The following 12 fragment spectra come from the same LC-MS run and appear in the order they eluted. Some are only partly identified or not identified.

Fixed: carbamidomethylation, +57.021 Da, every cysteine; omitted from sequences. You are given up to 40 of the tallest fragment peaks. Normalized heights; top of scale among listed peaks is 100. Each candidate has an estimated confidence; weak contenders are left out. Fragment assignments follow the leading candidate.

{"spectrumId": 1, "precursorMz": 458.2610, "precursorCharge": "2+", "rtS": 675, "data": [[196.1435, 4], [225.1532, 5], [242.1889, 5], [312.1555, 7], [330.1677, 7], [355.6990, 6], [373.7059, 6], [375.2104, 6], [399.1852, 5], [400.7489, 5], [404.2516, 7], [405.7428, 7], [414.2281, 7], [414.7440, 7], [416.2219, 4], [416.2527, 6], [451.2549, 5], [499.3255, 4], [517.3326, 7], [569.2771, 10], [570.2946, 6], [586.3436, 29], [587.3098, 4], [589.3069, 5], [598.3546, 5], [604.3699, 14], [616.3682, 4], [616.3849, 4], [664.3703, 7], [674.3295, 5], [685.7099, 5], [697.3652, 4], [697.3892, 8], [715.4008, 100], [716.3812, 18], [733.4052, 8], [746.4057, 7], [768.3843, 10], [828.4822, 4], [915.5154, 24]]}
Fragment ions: y3 (404.2516), y4 (517.3326), y5 (604.3699), y6 (715.4008), y7 (828.4822), y7²⁺ (414.7440), b3 (312.1555), b4 (399.1852), y4-H2O (499.3255), y6-H2O (697.3892), y7-H2O²⁺ (405.7428), p (915.5154)
Hits:
1) SLE(-18.01)SLKEK (0.85)

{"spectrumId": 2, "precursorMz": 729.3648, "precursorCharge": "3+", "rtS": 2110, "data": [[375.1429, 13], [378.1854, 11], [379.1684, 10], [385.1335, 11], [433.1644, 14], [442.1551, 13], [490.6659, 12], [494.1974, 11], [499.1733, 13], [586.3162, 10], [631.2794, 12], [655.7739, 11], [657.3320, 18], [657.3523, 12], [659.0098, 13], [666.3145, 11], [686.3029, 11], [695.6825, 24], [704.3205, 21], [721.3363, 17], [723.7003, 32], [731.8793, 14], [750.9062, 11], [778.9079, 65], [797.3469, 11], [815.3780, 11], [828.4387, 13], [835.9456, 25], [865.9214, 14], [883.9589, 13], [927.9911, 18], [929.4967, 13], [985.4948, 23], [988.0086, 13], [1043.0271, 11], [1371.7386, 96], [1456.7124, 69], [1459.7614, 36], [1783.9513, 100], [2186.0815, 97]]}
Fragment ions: y13 (1371.7386), y15²⁺ (778.9079), y18 (1783.9513), y19²⁺ (927.9911), y20²⁺ (985.4948), y21²⁺ (1043.0271), y21³⁺ (695.6825), y6-NH3 (657.3523), y18-NH3²⁺ (883.9589), b4-H2O (385.1335), b5-H2O (442.1551), b6-H2O (499.1733), b9-H2O (797.3469), p-NH3³⁺ (723.7003), p (2186.0815)
Hits:
1) TDN(+0.98)AGGLGQPNAASTRPYPVAK (0.90)
Protein's organism: Flavobacterium johnsoniae

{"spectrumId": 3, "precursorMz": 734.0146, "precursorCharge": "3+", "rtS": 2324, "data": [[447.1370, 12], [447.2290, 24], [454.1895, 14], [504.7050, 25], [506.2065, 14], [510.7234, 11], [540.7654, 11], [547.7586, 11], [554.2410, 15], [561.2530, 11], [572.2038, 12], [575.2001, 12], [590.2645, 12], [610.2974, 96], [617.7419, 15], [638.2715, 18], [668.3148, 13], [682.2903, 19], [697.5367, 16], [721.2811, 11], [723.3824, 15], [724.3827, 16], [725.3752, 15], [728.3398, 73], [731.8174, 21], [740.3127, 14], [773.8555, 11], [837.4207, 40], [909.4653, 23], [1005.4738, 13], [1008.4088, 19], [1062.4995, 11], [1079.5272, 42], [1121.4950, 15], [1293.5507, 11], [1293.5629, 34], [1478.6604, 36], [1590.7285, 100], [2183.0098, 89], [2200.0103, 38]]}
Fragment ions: y4 (447.2290), y5 (610.2974), y6 (723.3824), y7 (837.4207), y10 (1079.5272), b9 (1008.4088), b9²⁺ (504.7050), b10 (1121.4950), b10²⁺ (561.2530), b15 (1590.7285), y9-NH3 (1005.4738), y10-NH3 (1062.4995), b12-NH3²⁺ (638.2715), p-NH3³⁺ (728.3398), p (2200.0103)
Hits:
1) TGSYYHNANLGNANIYSANR (0.90)
Protein's organism: Flavobacterium johnsoniae

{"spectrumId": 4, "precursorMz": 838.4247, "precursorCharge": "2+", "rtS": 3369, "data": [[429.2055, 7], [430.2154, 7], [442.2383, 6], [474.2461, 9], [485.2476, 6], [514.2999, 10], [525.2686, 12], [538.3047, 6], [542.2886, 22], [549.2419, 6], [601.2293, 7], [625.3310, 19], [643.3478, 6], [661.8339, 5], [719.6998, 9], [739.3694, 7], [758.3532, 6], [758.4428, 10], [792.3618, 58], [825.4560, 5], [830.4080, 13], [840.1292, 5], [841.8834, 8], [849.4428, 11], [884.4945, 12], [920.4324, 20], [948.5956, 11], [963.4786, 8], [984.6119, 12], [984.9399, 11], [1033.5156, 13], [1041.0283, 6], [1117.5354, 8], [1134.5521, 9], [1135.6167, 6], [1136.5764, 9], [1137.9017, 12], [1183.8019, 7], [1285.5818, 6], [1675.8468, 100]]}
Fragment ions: y7 (792.3618), y8 (920.4324), y9 (1033.5156), y10 (1134.5521), b5 (429.2055), b6 (542.2886), b7 (643.3478), b9 (884.4945), y10-NH3 (1117.5354), b6-NH3 (525.2686), b7-H2O (625.3310), a6 (514.2999), p (1675.8468)
Hits:
1) LSGGNITLQGNFDPSR (0.90)
Protein's organism: Flavobacterium johnsoniae

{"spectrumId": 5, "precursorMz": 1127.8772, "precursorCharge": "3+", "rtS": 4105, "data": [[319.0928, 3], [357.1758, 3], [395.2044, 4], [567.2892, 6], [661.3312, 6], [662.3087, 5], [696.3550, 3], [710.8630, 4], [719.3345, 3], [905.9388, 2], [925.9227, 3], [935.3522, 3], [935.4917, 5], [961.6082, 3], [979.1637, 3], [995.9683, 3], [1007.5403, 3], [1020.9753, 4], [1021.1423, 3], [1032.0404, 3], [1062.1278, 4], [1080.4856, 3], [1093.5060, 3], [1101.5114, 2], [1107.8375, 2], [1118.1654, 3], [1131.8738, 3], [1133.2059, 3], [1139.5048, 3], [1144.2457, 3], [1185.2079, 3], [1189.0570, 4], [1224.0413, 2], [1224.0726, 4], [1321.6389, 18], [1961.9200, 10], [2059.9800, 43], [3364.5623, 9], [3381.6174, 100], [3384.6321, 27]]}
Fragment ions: y3 (395.2044), y5 (567.2892), y13 (1321.6389), y13²⁺ (661.3312), y14²⁺ (710.8630), b9 (935.4917), b19 (2059.9800), b13-H2O²⁺ (662.3087), internal-EQV (357.1758)
Hits:
1) TGALDHNLIAGYDYAQEQVPSGGSQLQATGYR isolated at M+1 (0.45)
2) TGALDHNLIAGYDYAQEQ(+0.98)VPSGGSQLQATGYR (0.10)
3) TGALDHNLIAGYDYAQ(+0.98)EQVPSGGSQLQATGYR (0.05)

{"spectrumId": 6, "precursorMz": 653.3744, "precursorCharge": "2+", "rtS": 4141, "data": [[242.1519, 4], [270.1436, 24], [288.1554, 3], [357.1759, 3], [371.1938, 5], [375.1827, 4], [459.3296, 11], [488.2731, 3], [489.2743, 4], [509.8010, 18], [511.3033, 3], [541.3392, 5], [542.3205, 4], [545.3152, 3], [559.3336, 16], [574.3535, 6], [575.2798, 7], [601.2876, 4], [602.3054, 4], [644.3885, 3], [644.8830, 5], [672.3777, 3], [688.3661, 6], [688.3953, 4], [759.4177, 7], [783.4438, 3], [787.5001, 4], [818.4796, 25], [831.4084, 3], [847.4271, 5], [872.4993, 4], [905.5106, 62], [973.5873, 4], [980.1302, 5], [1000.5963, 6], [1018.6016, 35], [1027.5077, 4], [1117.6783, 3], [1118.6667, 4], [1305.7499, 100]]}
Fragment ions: y4 (459.3296), y5 (574.3535), y7 (818.4796), y8 (905.5106), y9 (1018.6016), y9²⁺ (509.8010), y10 (1117.6783), y10²⁺ (559.3336), b3 (288.1554), b5 (488.2731), b8 (847.4271), y9-H2O (1000.5963), b3-H2O (270.1436), p (1305.7499)
Hits:
1) STVISMIDKLAK (0.99)
Protein's organism: Flavobacterium johnsoniae

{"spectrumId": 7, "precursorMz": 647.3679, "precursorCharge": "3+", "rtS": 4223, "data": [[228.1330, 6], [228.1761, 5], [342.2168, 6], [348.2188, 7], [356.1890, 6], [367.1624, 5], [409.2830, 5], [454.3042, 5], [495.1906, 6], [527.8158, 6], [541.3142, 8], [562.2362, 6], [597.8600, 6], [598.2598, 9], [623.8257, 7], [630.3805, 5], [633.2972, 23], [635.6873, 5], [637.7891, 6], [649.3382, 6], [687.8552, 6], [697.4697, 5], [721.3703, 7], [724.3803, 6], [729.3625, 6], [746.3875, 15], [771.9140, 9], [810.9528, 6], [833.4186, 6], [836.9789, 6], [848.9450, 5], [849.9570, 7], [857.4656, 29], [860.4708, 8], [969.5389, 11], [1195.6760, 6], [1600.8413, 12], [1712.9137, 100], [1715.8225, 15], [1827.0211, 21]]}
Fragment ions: y5 (633.2972), y6 (746.3875), y13 (1600.8413), y14²⁺ (857.4656), y15 (1827.0211), b4 (454.3042), b9²⁺ (541.3142), b10²⁺ (597.8600), y6-NH3 (729.3625), y14-NH3²⁺ (848.9450)
Hits:
1) IILNLQKEELLN(-17.03)NFQK (0.15)
2) IILNLQKEELLNN(-17.03)FQK (0.15)
3) IILNLQKEELLNNFQ(-17.03)K (0.10)

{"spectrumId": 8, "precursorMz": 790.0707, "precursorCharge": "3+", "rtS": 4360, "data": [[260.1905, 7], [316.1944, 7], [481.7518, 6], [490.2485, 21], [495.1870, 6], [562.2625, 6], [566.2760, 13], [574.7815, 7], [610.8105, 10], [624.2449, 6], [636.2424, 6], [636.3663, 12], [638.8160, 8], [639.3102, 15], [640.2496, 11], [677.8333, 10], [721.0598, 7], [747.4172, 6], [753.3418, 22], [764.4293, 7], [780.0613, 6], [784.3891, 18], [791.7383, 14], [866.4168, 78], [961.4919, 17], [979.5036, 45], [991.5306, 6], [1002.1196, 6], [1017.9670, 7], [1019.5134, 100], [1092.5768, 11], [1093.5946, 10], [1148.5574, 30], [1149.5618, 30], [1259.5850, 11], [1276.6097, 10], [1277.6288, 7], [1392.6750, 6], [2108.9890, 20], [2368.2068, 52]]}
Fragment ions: y6 (636.3663), y7 (764.4293), y9²⁺ (481.7518), y10 (1019.5134), y11 (1148.5574), y11²⁺ (574.7815), y12 (1276.6097), y12²⁺ (638.8160), b6 (640.2496), b7 (753.3418), b8 (866.4168), b9 (979.5036), b9²⁺ (490.2485), b10 (1092.5768), b20 (2108.9890), y7-NH3 (747.4172), y11-NH3²⁺ (566.2760), y12-NH3 (1259.5850), b9-H2O (961.4919), p-NH3³⁺ (784.3891), y11 M+1 (1149.5618)
Hits:
1) EAMGHNLIILQEGT(-18.01)DQSAFALK (0.60)
2) EAMGHNLIILQEGTD(-18.01)QSAFALK (0.30)
Protein's organism: Flavobacterium johnsoniae

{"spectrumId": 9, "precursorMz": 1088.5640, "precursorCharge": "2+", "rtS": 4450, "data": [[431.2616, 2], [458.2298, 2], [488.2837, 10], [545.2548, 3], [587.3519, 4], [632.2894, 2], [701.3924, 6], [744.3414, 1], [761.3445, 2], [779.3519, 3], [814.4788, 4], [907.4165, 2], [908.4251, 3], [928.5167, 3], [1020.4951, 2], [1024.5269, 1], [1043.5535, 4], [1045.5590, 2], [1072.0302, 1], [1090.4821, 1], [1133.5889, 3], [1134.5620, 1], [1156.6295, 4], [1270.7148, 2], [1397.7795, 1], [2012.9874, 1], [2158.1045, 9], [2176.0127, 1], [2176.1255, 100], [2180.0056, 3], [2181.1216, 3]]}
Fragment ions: y4 (431.2616), y5 (488.2837), y6 (587.3519), y7 (701.3924), y8 (814.4788), y9 (928.5167), y10 (1043.5535), y11 (1156.6295), y13 (1397.7795), y19²⁺ (1024.5269), b5 (458.2298), b6 (545.2548), b7 (632.2894), b8 (779.3519), b9 (907.4165), b10 (1020.4951), b11 (1133.5889), b8-H2O (761.3445), b20-NH3 (2012.9874), p (2176.1255)
Hits:
1) AGVTESSFQLIDNINVGGQVK (0.99)
Protein's organism: Flavobacterium johnsoniae

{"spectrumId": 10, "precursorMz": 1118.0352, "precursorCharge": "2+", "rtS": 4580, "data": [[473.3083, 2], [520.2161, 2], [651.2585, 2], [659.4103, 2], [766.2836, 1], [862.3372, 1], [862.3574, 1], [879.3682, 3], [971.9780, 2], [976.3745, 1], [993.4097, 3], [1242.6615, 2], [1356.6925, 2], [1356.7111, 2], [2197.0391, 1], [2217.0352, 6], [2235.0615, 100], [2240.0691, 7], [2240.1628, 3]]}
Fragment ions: y4 (473.3083), y6 (659.4103), y11 (1242.6615), y12 (1356.6925), b5 (520.2161), b6 (651.2585), b7 (766.2836), b8 (879.3682), b9 (993.4097), b8-NH3 (862.3372), p (2235.0615)
Hits:
1) YGNNAMDINPEDIESVNVLK (0.90)
Protein's organism: Flavobacterium johnsoniae

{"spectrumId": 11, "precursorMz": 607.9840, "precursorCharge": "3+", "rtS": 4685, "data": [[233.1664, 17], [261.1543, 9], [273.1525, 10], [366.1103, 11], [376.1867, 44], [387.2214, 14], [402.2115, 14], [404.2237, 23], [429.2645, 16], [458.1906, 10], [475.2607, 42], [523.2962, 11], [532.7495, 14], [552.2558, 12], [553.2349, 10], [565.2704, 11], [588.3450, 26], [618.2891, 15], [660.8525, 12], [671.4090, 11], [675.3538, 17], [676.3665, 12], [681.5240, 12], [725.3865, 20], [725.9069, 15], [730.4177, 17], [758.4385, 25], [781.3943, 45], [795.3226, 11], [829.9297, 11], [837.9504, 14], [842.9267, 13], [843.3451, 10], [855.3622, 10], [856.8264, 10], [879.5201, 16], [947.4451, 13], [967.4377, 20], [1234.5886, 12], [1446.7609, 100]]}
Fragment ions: y4 (404.2237), y5 (475.2607), y6 (588.3450), y13²⁺ (675.3538), y14 (1446.7609), y15²⁺ (781.3943), b3 (376.1867), b8 (967.4377), b11 (1234.5886), a2 (233.1664)
Hits:
1) FLDPTEEIPGLIAAGTR with a sodium ion in place of a proton (+21.982 Da) (unlocalised) (0.90)
Protein's organism: Flavobacterium johnsoniae

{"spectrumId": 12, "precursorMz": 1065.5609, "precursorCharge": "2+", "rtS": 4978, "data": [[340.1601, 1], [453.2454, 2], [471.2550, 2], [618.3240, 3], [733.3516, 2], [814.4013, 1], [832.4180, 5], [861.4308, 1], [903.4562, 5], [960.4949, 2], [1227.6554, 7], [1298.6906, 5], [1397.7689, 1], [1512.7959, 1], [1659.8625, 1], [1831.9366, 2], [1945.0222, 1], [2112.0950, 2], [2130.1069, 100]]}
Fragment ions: y7 (861.4308), y8 (960.4949), y11 (1227.6554), y12 (1298.6906), y13 (1397.7689), y14 (1512.7959), y15 (1659.8625), y17 (1831.9366), y18 (1945.0222), b5 (471.2550), b6 (618.3240), b7 (733.3516), b8 (832.4180), b9 (903.4562), b5-H2O (453.2454), b8-H2O (814.4013), p (2130.1069)
Hits:
1) GQITAFDVAPAVVMFLGEHK (0.90)
Protein's organism: Flavobacterium johnsoniae

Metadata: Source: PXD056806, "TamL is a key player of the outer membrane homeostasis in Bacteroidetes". The biological source of the sample is Flavobacterium johnsoniae. The sample: medium: CYE medium. Enzyme: trypsin. MS/MS acquired on timsTOF Pro.